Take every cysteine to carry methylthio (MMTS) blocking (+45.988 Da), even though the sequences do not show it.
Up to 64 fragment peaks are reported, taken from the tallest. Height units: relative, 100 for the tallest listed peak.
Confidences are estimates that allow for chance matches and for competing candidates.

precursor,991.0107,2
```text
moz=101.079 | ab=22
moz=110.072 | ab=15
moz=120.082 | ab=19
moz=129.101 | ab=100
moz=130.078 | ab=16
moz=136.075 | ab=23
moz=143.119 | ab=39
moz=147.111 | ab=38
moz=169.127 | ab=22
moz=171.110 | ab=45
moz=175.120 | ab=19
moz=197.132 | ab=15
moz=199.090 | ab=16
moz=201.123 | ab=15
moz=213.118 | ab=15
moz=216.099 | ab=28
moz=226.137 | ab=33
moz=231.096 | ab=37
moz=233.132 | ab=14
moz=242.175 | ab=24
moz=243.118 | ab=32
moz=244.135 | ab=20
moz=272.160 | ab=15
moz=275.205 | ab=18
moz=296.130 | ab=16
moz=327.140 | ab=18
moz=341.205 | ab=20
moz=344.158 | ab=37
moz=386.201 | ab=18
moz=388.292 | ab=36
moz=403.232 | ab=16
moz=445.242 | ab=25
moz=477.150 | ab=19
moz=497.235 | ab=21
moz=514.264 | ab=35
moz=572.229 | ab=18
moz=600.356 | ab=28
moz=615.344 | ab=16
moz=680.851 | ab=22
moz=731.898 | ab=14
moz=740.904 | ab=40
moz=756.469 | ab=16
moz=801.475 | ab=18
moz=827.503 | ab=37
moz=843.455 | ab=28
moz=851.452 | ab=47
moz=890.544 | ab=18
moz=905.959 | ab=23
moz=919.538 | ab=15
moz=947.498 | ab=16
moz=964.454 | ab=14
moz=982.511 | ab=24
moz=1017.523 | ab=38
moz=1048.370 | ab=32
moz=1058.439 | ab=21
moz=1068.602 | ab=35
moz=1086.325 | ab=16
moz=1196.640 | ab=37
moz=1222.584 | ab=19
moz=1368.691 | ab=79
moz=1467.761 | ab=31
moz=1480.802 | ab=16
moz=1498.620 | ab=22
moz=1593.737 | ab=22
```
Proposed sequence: AVTNQVGDNYYRPDLKK
Confidence in the match: 0.99
Alternatives: none
Modifications: none
Chemical formula: C87H137N25O28
Monoisotopic mass: 1980.0065 Da
Precursor error: +0.2 ppm
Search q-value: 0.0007
Precursor neutral mass: 1980.007 Da
Residues the ladder does not order: A1-V2, G7-D8, N9-Y10, R12-D14
Fragment ions:
mz,ion
147.11,y1
275.21,y2
388.29,y3
756.47,y6
919.54,y7
1196.64,y9
1368.69,y11
1467.76,y12
905.96,y15 2+
171.11,b2
272.16,b3
386.20,b4
514.26,b5
1593.74,b14
129.10,y1-H2O
497.24,b5-NH3
143.12,a2
982.51,precursor-NH3 2+
344.16,internal TNQ
136.08,Imm-Y

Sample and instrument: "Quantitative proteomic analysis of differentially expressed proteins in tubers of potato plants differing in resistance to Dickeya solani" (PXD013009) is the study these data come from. organism=Solanum tuberosum. Conditions of this sample: material: tuber tissue. The proteins underwent trypsin digestion. Tandem mass spectra were obtained on Q Exactive.